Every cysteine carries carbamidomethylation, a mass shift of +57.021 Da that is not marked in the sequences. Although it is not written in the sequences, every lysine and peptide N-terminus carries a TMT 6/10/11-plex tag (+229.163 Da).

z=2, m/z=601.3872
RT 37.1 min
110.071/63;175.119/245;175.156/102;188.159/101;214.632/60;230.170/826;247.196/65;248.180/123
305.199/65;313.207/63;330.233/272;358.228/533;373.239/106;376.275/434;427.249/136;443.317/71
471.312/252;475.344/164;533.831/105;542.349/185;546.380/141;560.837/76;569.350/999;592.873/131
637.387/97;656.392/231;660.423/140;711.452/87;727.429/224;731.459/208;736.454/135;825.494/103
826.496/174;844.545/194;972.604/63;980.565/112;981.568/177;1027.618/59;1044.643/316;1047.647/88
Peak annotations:
* 230.17 = whole tag
* 330.23 = a1
* 358.23 = b1
* 376.28 = y1
* 443.32 = a2
* 471.31 = b2
* 475.34 = y2
* 542.35 = b3
* 546.38 = y3
* 592.87 = precursor-NH3++
* 656.39 = b4
* 660.42 = y4
* 727.43 = b5
* 731.46 = y5
* 826.50 = b6
* 844.55 = y6
Peptide call: QLANAVK (99%)
Mods: only the fixed ones; Molecular formula: C48[13C]8H98N12[15N]2O14; Mass error: +0.2 ppm; Intensity explained: 54%; Bond coverage: 6 of 6; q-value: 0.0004; Residues the ladder does not order: none

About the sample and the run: Proteolysis: trypsin.